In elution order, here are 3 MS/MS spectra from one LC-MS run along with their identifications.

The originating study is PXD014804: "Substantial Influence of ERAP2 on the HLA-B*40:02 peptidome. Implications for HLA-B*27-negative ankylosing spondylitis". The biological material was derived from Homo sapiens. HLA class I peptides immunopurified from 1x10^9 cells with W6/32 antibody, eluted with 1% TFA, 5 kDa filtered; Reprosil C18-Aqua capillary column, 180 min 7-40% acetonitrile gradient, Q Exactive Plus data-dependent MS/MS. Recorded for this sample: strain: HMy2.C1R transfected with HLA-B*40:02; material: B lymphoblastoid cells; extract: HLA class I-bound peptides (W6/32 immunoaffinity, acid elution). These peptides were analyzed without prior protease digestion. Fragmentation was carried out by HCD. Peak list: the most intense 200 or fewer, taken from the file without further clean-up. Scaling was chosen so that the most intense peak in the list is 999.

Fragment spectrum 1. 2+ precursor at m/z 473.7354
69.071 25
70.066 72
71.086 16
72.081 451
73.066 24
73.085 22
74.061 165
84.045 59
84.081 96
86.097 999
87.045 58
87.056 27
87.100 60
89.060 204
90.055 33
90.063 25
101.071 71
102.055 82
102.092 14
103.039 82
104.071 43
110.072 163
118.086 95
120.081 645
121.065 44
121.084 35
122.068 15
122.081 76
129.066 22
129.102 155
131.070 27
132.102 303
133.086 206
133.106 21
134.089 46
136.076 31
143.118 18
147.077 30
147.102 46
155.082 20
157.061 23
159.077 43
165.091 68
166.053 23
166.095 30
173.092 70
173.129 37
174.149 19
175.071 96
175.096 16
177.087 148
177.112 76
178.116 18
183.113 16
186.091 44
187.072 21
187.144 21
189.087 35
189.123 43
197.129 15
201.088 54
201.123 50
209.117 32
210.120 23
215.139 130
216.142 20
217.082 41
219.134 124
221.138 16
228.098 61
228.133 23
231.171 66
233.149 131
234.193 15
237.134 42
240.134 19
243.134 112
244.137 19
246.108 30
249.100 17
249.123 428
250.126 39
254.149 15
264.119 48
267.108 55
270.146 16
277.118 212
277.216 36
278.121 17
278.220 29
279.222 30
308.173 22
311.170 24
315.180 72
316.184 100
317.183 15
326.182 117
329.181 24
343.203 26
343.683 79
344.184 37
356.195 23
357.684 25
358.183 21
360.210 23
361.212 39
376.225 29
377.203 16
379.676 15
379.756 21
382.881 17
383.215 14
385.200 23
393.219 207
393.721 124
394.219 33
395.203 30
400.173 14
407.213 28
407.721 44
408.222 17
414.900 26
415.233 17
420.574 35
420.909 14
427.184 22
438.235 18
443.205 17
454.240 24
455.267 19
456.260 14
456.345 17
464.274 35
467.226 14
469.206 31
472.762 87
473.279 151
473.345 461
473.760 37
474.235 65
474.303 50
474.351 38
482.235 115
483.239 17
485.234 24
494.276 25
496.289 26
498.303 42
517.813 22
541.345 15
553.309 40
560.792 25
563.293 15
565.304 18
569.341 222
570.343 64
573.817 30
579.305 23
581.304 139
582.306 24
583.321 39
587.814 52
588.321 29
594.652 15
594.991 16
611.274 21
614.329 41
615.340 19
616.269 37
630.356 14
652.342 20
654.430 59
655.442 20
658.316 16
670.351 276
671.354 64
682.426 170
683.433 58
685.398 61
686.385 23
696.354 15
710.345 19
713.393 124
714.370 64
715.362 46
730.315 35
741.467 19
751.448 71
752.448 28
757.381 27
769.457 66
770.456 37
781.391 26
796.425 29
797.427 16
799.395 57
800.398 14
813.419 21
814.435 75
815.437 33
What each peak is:
mz,ion
90.055,y1 +A
189.123,y2 +V
326.182,y3 +H
496.289,y5 +GI
583.321,y6 +S
670.351,y7 +S
799.395,y8 +E
277.118,b2 +FE
379.676,b7 2+
308.173,y3-H2O
565.304,y6-H2O
652.342,y7-H2O
781.391,y8-H2O
249.123,a2
395.203,SGIH internal
72.081,imm V
84.045,imm E-H2O
86.097,imm L/I
102.055,imm E
110.072,imm H
120.081,imm F
73.085,imm V iso1
87.100,imm L/I iso1
121.084,imm F iso1
250.126,a2 iso1
278.121,b2 iso1
671.354,y7 iso1
800.398,y8 iso1
Ranked matches:
  FESSGIHVA, 0.99
Calculated monoisotopic mass: 945.4556 Da | Precursor mass error: +0.7 ppm | Intensity explained: 32% | Bond coverage: 7 of 8 | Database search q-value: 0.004 | Measured neutral mass: 945.456 Da | Order not shown by the fragments: G5-I6

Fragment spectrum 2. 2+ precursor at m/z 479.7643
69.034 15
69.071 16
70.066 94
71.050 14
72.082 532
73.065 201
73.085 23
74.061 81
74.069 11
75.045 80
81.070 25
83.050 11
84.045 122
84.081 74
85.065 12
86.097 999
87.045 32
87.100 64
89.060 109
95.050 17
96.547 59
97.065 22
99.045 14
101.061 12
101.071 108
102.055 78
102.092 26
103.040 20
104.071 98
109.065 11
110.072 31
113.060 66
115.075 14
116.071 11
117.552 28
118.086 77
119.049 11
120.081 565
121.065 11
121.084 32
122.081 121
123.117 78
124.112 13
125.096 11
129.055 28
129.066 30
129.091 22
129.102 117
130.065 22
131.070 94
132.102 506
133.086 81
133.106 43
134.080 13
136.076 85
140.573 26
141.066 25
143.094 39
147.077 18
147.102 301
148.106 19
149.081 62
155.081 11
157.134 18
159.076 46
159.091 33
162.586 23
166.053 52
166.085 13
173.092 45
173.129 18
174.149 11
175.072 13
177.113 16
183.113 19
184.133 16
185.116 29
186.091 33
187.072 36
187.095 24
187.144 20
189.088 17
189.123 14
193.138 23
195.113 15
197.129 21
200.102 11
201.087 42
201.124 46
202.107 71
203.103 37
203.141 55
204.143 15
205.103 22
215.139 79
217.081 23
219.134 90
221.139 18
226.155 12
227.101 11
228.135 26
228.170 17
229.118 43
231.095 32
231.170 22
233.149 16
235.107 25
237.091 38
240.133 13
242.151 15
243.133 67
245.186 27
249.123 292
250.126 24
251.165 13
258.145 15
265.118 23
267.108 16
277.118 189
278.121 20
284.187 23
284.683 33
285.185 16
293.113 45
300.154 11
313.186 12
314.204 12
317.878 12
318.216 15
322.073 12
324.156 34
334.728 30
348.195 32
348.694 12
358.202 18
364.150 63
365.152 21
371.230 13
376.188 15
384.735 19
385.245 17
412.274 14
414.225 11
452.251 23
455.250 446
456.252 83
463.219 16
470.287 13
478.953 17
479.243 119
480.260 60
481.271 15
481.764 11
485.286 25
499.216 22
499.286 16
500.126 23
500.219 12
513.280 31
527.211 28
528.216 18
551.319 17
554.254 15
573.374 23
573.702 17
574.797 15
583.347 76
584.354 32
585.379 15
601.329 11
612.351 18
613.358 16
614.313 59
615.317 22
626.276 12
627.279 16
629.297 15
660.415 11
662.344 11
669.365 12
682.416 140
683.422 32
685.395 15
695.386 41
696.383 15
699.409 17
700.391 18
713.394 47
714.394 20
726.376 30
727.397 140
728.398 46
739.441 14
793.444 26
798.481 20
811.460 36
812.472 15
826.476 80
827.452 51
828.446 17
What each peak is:
mz,ion
132.102,y1 +L
358.202,y3 +PE
455.250,y4 +P
583.347,y5 +K
682.416,y6 +V
811.460,y7 +E
277.118,b2 +FE
376.188,b3 +V
601.329,b5 +KP
243.133,y2-H2O
793.444,y7-H2O
249.123,a2
348.195,a3
195.113,PP internal
201.124,EV-CO internal
226.155,KP internal
227.101,PE internal
228.170,VK internal
229.118,EV internal
324.156,PPE internal
452.251,KPPE internal
70.066,imm P
72.082,imm V
84.045,imm E-H2O
84.081,imm K-NH3
86.097,imm L/I
102.055,imm E
120.081,imm F
73.085,imm V iso1
87.100,imm L/I iso1
121.084,imm F iso1
133.106,y1 iso1
250.126,a2 iso1
278.121,b2 iso1
456.252,y4 iso1
584.354,y5 iso1
683.422,y6 iso1
Ranked matches:
  FEVKPPEL, 0.98
Calculated monoisotopic mass: 957.5171 Da | Precursor mass error: -3.2 ppm | Intensity explained: 47% | Bond coverage: 6 of 7 | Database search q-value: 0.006 | Measured neutral mass: 957.514 Da | Order not shown by the fragments: P6-E7

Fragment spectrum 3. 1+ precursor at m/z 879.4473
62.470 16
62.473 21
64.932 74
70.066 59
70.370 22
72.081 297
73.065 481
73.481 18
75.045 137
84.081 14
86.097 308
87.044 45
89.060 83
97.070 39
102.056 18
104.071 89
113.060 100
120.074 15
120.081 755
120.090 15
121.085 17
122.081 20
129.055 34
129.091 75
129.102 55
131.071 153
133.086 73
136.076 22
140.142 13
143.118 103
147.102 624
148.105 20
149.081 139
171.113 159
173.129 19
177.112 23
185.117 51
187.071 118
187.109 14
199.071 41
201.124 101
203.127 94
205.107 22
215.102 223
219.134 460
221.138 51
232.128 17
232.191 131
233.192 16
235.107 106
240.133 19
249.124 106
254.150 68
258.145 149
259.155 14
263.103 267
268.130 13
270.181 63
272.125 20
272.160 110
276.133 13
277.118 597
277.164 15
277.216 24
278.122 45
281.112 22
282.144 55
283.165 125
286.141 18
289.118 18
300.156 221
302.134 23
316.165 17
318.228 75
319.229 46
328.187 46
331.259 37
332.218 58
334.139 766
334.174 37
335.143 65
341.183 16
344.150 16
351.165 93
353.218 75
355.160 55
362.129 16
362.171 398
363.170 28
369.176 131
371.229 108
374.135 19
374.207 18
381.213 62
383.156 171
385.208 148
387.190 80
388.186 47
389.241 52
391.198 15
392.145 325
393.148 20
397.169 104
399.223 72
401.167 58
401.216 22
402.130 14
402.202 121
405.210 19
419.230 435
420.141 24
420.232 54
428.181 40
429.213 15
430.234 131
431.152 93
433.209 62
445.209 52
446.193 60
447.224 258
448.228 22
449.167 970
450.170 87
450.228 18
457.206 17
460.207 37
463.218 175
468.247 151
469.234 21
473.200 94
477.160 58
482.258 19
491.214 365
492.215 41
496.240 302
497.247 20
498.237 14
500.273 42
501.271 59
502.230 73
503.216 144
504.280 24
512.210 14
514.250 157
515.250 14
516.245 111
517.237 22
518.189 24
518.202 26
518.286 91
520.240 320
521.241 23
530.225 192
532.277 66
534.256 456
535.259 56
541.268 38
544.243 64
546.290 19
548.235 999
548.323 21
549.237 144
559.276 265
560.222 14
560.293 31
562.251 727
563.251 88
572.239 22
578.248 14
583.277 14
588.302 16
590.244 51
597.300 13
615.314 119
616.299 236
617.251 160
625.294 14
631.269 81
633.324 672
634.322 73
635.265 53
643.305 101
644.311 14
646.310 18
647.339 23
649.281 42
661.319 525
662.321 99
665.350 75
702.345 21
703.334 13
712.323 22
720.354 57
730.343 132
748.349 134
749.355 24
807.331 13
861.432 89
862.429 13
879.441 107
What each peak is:
mz,ion
219.134,y2 +SL
332.218,y3 +I
389.241,y4 +G
518.286,y5 +E
665.350,y6 +F
215.102,b2 +VD
362.171,b3 +F
491.214,b4 +E
548.235,b5 +G
661.319,b6 +I
748.349,b7 +S
201.124,y2-H2O
371.229,y4-H2O
500.273,y5-H2O
647.339,y6-H2O
473.200,b4-H2O
530.225,b5-H2O
643.305,b6-H2O
730.343,b7-H2O
187.109,a2
334.174,a3
463.218,a4
520.240,a5
633.324,a6
720.354,a7
861.432,prec-H2O
879.441,prec
240.133,GIS-H2O internal
258.145,GIS internal
282.144,EGI-H2O internal
300.156,EGI internal
334.139,FEG internal
374.135,DFE-H2O internal
387.190,EGIS internal
392.145,DFE internal
447.224,FEGI internal
449.167,DFEG internal
72.081,imm V
86.097,imm L/I
102.056,imm E
120.081,imm F
121.085,imm F iso1
335.143,FEG internal iso1
393.148,DFE internal iso1
448.228,FEGI internal iso1
450.170,DFEG internal iso1
492.215,b4 iso1
521.241,a5 iso1
549.237,b5 iso1
634.322,a6 iso1
644.311,b6-H2O iso1
662.321,b6 iso1
749.355,b7 iso1
862.429,prec-H2O iso1
Ranked matches:
  VDFEGISL, 0.99
Calculated monoisotopic mass: 878.4385 Da | Precursor mass error: +1.7 ppm | Intensity explained: 48% | Bond coverage: 6 of 7 | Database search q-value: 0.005 | Measured neutral mass: 878.440 Da | Order not shown by the fragments: V1-D2